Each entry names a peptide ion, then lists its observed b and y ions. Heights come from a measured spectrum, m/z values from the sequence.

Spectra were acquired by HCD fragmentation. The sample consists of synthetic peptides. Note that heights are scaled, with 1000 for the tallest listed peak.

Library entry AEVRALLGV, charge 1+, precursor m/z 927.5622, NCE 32
201.087|50 <b(2)>
288.192|20 <y(3)>
300.155|30 <b(3)>
456.257|160 <b(4)>
527.294|40 <b(5)>
628.414|110 <y(6)>
640.378|50 <b(6)>
727.482|1000 <y(7)>
753.462|70 <b(7)>
810.483|70 <b(8)>

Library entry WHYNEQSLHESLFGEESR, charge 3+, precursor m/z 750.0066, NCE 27
175.119|60 <y(1)>
262.151|150 <y(2)>
324.146|720 <b(2)>
391.194|60 <y(3)>
487.209|130 <b(3)>
577.258|170 <y(5)>
595.775|200 <y(10)(2+)>
598.268|110 <b(9)(2+)>
662.789|130 <b(10)(2+)>
695.833|40 <y(12)(2+)>
706.305|150 <b(11)(2+)>
724.326|320 <y(6)>
759.863|60 <y(13)(2+)>
762.847|90 <b(12)(2+)>
824.384|80 <y(14)(2+)>
836.381|50 <b(13)(2+)>
837.410|130 <y(7)>
881.406|220 <y(15)(2+)>
924.442|270 <y(8)>
962.937|1000 <y(16)(2+)>
993.935|40 <b(16)(2+)>
1031.467|110 <y(17)(2+)>
1053.485|240 <y(9)>
1058.469|110 <b(8)>
1190.544|90 <y(10)>

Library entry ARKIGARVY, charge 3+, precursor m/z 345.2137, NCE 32
178.624|40 <b(3)(2+)>
182.081|100 <y(1)>
228.146|170 <b(2)>
235.166|140 <b(4)(2+)>
263.677|10 <b(5)(2+)>
356.240|770 <b(3)>
377.246|170 <b(7)(2+)>
437.251|80 <y(3)>
469.325|20 <b(4)>
481.798|30 <y(8)(2+)>
508.288|150 <y(4)>
565.309|1000 <y(5)>
678.393|40 <y(6)>

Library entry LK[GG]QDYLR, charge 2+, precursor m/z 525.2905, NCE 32
175.119|90 <y(1)>
288.203|40 <y(2)>
356.229|60 <b(2)>
451.266|180 <y(3)>
468.749|220 <y(6)(2+)>
484.288|30 <b(3)>
566.293|220 <y(4)>
599.315|10 <b(4)>
694.352|1000 <y(5)>
762.378|20 <b(5)>
936.490|220 <y(6)>

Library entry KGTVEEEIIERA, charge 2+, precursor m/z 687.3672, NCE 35
186.124|461 <b(2)>
246.156|360 <y(2)>
287.171|191 <b(3)>
375.199|202 <y(3)>
386.240|169 <b(4)>
387.187|34 <b(7)(2+)>
488.283|315 <y(4)>
515.282|101 <b(5)>
601.367|405 <y(5)>
642.843|180 <b(11)(2+)>
644.325|67 <b(6)>
730.409|483 <y(6)>
773.368|112 <b(7)>
859.452|730 <y(7)>
886.452|124 <b(8)>
988.495|1000 <y(8)>
999.536|56 <b(9)>
1087.563|416 <y(9)>
1128.578|34 <b(10)>
1188.611|292 <y(10)>
1245.632|787 <y(11)>

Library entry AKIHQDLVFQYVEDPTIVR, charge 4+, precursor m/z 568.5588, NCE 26
175.119|40 <y(1)>
274.187|70 <y(2)>
293.190|300 <y(5)(2+)>
350.703|50 <y(6)(2+)>
387.271|90 <y(3)>
394.221|30 <b(10)(3+)>
403.730|30 <b(7)(2+)>
448.575|20 <b(11)(3+)>
453.264|120 <b(8)(2+)>
488.319|120 <y(4)>
526.798|180 <b(9)(2+)>
562.954|30 <b(14)(3+)>
585.372|700 <y(5)>
590.827|1000 <b(10)(2+)>
672.359|800 <b(11)(2+)>
693.368|20 <b(6)>
700.399|290 <y(6)>
721.893|150 <b(12)(2+)>
786.414|50 <b(13)(2+)>
806.452|30 <b(7)>
829.441|580 <y(7)>
843.928|80 <b(14)(2+)>
905.520|110 <b(8)>
928.510|80 <y(8)>
1052.589|60 <b(9)>
1091.573|20 <y(9)>
1180.647|40 <b(10)>

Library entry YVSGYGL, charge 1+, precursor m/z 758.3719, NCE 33
132.102|98 <y(1)>
189.123|623 <y(2)>
263.139|1000 <b(2)>
350.171|295 <b(3)>
352.187|688 <y(3)>
407.193|426 <b(4)>
409.208|98 <y(4)>
496.240|262 <y(5)>
570.256|82 <b(5)>
595.309|66 <y(6)>
627.277|82 <b(6)>

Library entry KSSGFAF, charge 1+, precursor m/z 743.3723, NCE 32
166.086|140 <y(1)>
216.134|200 <b(2)>
237.123|410 <y(2)>
303.166|260 <b(3)>
360.188|200 <b(4)>
384.192|70 <y(3)>
507.256|820 <b(5)>
528.245|90 <y(5)>
578.293|1000 <b(6)>
615.277|150 <y(6)>

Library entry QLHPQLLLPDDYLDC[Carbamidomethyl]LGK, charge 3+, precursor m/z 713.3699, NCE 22
204.134|30 <y(2)>
359.206|30 <b(6)(2+)>
379.209|10 <b(3)>
415.748|190 <b(7)(2+)>
472.290|180 <b(8)(2+)>
477.249|20 <y(4)>
592.276|60 <y(5)>
598.269|1000 <y(10)(2+)>
635.843|20 <b(11)(2+)>
654.811|90 <y(11)(2+)>
705.360|60 <y(6)>
717.404|80 <b(6)>
773.917|10 <b(13)(2+)>
830.488|210 <b(7)>
868.423|20 <y(7)>
943.572|290 <b(8)>
983.450|20 <y(8)>
1098.477|20 <y(9)>
1195.530|250 <y(10)>

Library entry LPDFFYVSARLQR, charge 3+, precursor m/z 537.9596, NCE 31
175.119|40 <y(1)>
211.144|50 <b(2)>
326.171|40 <b(3)>
365.720|20 <y(6)(2+)>
415.254|50 <y(7)(2+)>
473.239|10 <b(4)>
496.785|200 <y(8)(2+)>
570.320|330 <y(9)(2+)>
643.854|670 <y(10)(2+)>
701.367|1000 <y(11)(2+)>
749.894|800 <y(12)(2+)>

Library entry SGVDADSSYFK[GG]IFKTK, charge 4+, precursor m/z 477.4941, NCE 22
145.061|180 <b(2)>
147.113|20 <y(1)>
244.129|100 <b(3)>
248.160|50 <y(2)>
342.543|30 <y(7)(3+)>
359.156|150 <b(4)>
376.255|20 <y(3)>
396.897|140 <y(8)(3+)>
425.908|100 <y(9)(3+)>
430.193|200 <b(5)>
439.777|110 <y(6)(2+)>
454.919|230 <y(10)(3+)>
493.261|40 <y(11)(3+)>
513.311|630 <y(7)(2+)>
516.940|40 <y(12)(3+)>
523.324|80 <y(4)>
545.220|260 <b(6)>
555.282|150 <y(13)(3+)>
588.305|180 <y(14)(3+)>
594.842|1000 <y(8)(2+)>
607.312|20 <y(15)(3+)>
632.252|70 <b(7)>
636.408|50 <y(5)>
638.358|720 <y(9)(2+)>
681.874|670 <y(10)(2+)>
719.284|70 <b(8)>
739.388|380 <y(11)(2+)>
774.906|210 <y(12)(2+)>
832.420|390 <y(13)(2+)>
878.546|30 <y(6)>

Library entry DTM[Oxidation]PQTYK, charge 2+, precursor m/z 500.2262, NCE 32
147.113|130 <y(1)>
217.082|110 <b(2)>
310.176|30 <y(2)>
364.117|40 <b(3)>
392.189|100 <y(6)(2+)>
411.224|140 <y(3)>
442.713|30 <y(7)(2+)>
636.335|1000 <y(5)>
783.371|200 <y(6)>
884.418|70 <y(7)>